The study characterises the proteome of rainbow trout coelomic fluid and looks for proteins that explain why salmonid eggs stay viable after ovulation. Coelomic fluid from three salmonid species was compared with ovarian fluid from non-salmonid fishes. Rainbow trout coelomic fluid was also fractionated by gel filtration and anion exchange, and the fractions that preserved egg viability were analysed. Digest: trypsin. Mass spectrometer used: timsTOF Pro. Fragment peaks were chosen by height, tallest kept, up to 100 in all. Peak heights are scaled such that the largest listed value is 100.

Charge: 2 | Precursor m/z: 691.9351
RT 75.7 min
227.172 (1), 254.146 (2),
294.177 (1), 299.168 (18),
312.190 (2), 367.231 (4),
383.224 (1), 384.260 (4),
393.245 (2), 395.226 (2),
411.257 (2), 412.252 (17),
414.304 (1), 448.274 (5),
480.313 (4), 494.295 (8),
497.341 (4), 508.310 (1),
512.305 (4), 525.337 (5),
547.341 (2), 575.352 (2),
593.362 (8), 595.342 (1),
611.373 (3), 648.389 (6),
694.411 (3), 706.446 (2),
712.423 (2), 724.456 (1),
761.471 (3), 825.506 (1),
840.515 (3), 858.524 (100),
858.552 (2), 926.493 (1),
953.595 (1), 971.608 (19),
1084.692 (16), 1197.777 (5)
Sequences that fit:
* GQILIPLTVTVTK (99%)
Modified residues: none
Chemical formula: C64H115N15O18
Error: +0.9 ppm
Measured neutral mass: 1381.856 Da
Interpreted peaks:
858.524  y8
971.608  y9
299.168  b3
412.252  b4
1084.692  y10
648.389  y6
448.274  y4
1197.777  y11
525.337  b5
512.305  internal PLTVT
384.260  a4
497.341  a5
611.373  internal PLTVTV
840.515  y8-H2O
761.471  y7
547.341  y5
312.190  internal PLT
411.257  internal PLTV
395.226  b4-NH3
227.172  internal IL
294.177  internal PLT-H2O
508.310  b5-NH3
953.595  y9-H2O